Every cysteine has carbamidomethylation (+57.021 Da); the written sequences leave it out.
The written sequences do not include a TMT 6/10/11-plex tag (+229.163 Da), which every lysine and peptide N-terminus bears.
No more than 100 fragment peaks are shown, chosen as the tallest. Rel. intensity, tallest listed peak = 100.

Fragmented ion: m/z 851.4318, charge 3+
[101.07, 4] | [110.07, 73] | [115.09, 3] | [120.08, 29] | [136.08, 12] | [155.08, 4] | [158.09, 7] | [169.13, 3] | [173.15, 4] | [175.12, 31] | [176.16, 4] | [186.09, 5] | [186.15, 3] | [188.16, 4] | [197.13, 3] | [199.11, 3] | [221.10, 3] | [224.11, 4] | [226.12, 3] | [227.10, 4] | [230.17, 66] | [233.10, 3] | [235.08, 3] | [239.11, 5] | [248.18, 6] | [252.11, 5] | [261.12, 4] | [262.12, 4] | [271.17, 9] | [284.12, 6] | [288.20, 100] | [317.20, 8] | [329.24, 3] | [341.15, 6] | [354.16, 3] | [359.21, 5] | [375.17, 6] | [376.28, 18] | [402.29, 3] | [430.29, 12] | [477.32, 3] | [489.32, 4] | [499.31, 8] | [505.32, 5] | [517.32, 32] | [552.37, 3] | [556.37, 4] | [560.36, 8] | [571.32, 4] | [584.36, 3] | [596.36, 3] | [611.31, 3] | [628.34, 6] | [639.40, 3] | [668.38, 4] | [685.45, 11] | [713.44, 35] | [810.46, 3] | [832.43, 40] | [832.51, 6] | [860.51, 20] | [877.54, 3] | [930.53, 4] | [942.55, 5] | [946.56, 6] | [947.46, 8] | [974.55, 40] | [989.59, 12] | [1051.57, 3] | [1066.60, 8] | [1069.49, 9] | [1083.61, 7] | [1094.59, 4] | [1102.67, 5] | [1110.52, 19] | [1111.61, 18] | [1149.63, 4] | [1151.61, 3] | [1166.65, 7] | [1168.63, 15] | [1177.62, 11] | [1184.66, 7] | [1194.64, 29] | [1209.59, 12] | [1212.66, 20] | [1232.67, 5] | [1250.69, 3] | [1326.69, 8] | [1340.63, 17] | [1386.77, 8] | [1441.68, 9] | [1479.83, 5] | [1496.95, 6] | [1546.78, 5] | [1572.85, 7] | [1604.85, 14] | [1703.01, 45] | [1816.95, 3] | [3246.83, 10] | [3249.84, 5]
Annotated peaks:
- 288.20: y2
- 110.07: H immonium
- 230.17: whole tag
- 832.43: y8
- 974.55: b7
- 713.44: b5
- 517.32: b3
- 175.12: y1
- 1194.64: b9-H2O
- 120.08: F immonium
- 1212.66: b9
- 860.51: b6
- 1110.52: y10
- 1111.61: b8
- 1340.63: y12
- 1209.59: y11
- 430.29: b2
- 136.08: Y immonium
- 685.45: a5
- 1441.68: y13
- 271.17: y2-NH3
- 947.46: y9
- 317.20: b1
- 499.31: b3-H2O
- 1083.61: a8
- 1184.66: a9
- 158.09: y1-NH3
- 341.15: internal GPAD
- 628.34: y6
- 946.56: a7
- 832.51: a6
- 284.12: internal PAD
- 239.11: internal HT
- 252.11: internal NH
- 1094.59: b8-NH3
- 262.12: internal FN
- 155.08: internal GP
- 571.32: y5
- 489.32: a3
- 224.11: internal NH-CO
- 169.13: internal PV-CO
- 611.31: y6-NH3
- 197.13: internal PV
- 226.12: internal GPA
- 596.36: b4-H2O
- 221.10: internal HT-H2O
- 402.29: a2
- 233.10: internal TM
Peptide matches: {"SLSPVFNHTMVYDGFGPADLR": 0.99}
Theoretical neutral mass: 2551.2732 Da | Cleavages seen: 16 of 20 | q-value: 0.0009 | Source protein: Synaptotagmin-like protein 1 (SYTL1, Q8IYJ3) | Organism: Homo sapiens | Order not fixed by the main ion series: P4-V5, G14-F15, P17-D19

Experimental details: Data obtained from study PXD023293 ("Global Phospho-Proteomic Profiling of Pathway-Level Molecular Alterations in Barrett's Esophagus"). Species of origin: Homo sapiens. Sample details: material: esophageal biopsy; multiplexed: Barrett's esophagus, paired adjacent normal and non-Barrett's control biopsies. Digestion was done with trypsin. MS instrument: Q Exactive HF-X. Multiply charged fragments may be listed at their singly charged m/z, since the data were charge-deconvoluted.